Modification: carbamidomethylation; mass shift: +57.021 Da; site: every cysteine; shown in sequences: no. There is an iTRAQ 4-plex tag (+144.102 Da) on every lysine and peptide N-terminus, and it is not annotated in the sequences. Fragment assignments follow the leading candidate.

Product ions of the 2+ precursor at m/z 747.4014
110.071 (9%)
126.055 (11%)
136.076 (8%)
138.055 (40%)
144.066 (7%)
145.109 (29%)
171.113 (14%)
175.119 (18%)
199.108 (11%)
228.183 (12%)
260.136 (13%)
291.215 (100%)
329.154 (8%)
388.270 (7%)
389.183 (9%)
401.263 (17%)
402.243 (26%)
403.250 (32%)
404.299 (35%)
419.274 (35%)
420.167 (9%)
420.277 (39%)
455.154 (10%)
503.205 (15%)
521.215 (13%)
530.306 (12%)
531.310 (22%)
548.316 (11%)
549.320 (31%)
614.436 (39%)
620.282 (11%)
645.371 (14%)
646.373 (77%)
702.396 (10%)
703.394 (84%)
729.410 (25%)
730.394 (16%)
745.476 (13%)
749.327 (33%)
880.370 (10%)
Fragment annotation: y1 +K 291.22 | y2 +L 404.30 | y4 +PI 614.44 | y5 +M 745.48 | b1 +D 260.14 | b2 +C 420.17 | b3 +T 521.22 | b4 +V 620.28 | b5 +E 749.33 | b6 +M 880.37 | b3-H2O 503.21 | intact tag 145.11
Proposed peptide: DCTVEMPILK (0.99)
Mods: only the fixed ones
Formula: C59[13C]6H112N14[15N]2O19S2
Error: +0.6 ppm
Matched intensity: 34%
Bonds covered: 8 of 9
Order not shown by the fragments: P7-I8

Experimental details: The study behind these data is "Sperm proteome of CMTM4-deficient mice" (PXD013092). This one is from Mus musculus. Recorded for this sample: material: sperm; itraq mix: Cmtm4 knockout and wild type. Cleavage enzyme: trypsin. Data acquired on Q Exactive.